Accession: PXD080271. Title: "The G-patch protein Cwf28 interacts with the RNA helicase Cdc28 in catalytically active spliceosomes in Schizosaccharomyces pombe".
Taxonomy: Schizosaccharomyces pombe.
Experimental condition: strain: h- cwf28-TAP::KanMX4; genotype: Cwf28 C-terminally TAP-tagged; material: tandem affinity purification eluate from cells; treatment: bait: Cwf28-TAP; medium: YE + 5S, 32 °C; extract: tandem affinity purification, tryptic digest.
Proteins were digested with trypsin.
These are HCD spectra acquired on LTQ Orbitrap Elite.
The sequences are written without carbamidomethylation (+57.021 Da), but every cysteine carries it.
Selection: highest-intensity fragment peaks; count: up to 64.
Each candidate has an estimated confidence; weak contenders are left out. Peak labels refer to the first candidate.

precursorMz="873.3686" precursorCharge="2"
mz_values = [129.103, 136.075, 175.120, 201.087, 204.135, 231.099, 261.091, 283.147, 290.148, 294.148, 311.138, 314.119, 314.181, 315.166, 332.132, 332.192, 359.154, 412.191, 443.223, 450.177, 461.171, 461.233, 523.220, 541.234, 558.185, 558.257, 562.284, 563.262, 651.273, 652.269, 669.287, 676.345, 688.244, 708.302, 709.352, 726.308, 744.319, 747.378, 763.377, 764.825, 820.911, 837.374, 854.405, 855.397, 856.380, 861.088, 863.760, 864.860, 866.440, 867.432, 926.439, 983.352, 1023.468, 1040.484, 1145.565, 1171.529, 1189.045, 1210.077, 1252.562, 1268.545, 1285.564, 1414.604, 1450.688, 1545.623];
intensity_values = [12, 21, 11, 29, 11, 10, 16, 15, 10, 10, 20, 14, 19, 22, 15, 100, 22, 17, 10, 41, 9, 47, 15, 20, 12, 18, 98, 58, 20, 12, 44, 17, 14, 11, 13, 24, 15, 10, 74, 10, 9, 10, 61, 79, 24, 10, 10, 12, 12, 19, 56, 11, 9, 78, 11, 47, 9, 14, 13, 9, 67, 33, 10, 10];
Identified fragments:
immonium Y: 136.075
y1: 175.120
b2: 201.087
int ME: 261.091
y2: 290.148
b3-H2O: 314.119
b3: 332.132
y3: 450.177
b4: 461.171
b5-NH3: 558.185
y4: 563.262
y5: 676.345
b6-H2O: 688.244
y6: 763.377
y12-NH3++: 764.825
p-NH3++: 864.860
y7: 926.439
b8: 983.352
y8-NH3: 1023.468
y8: 1040.484
y9: 1171.529
y10-NH3: 1268.545
y10: 1285.564
y11: 1414.604
Suggested sequence: EAMENMNYSILCDR
Conf.: almost certain
PTMs: only the fixed ones; Formula: C70H112N20O26S3; Monoisotopic mass: 1744.7219 Da; Bond coverage: 12 of 13; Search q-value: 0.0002; From protein: Uncharacterized RNA-binding protein C428.12c (SPBC428.12c, O94359); Protein positions: 61-74; Protein's organism: Schizosaccharomyces pombe; Stretches of unproven order: E1-A2